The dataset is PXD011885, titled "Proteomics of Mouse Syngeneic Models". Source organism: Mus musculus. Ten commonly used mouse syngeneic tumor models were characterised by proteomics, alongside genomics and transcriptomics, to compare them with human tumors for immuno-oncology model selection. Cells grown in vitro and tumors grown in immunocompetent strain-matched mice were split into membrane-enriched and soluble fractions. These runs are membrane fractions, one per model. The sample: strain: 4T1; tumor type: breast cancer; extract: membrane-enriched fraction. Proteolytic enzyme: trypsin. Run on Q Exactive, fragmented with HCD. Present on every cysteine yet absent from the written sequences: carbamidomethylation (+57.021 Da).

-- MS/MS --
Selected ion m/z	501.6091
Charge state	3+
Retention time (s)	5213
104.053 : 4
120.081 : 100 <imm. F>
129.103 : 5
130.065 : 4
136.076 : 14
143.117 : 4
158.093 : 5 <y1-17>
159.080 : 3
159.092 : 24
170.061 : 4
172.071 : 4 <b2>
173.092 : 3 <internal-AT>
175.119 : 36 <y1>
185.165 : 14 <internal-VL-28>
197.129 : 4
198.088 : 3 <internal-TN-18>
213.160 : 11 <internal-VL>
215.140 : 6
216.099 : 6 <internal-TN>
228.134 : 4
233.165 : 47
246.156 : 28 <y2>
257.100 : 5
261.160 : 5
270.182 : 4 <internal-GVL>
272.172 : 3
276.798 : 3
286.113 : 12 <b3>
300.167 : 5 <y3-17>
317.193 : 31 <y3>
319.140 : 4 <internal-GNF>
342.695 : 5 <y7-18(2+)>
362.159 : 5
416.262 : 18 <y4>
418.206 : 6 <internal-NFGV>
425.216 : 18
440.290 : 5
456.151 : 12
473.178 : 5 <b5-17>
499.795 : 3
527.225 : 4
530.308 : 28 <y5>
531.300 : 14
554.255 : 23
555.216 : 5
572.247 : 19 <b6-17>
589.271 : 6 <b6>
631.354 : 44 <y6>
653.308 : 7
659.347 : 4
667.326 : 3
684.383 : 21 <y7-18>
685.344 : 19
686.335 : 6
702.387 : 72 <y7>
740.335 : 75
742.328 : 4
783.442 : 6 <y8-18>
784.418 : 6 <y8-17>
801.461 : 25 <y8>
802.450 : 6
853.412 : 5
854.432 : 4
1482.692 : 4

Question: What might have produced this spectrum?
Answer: NGNFGVLVATNVAAR [firm, 99%]

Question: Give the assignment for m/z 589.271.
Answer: m/z 589.271 = b6; the first 6 residues (NGNFGV), charge 1+.